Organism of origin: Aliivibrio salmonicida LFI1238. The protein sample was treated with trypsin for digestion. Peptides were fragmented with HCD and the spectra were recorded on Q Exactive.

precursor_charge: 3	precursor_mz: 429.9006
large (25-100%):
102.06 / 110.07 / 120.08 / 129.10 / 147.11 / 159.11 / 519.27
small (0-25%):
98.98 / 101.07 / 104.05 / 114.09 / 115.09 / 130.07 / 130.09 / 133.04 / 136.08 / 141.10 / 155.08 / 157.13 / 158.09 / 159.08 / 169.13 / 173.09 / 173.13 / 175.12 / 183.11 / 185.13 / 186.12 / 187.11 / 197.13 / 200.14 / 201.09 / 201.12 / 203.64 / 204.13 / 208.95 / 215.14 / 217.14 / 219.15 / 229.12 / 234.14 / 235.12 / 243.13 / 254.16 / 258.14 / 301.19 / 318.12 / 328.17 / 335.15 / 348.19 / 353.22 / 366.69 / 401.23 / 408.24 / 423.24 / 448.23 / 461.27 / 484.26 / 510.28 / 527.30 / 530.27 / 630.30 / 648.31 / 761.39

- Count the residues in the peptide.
  It contains 11 residues.

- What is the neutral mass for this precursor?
  Using (m/z − 1.00728) × 3, the mass is 1286.680 Da.

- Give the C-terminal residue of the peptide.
  Arginine, symbol R.

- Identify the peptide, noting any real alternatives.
  AKPVMIEAIC[+57.0215]R
Confidence in the match: very strong, 98%
Lower-ranked matches: n/a

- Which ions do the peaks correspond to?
  y1 175.12; y2 335.15; y3 448.23; y4 519.27; y5 648.31; y6 761.39; b2 200.14; b5 527.30; y1-NH3 158.09; y2-NH3 318.12; y5-H2O 630.30; b2-NH3 183.11; b5-NH3 510.28; internal PVM 328.17; imm E 102.06; imm M 104.05; imm C(cam) 133.04

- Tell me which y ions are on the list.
  y1, y2, y3, y4, y5 and y6.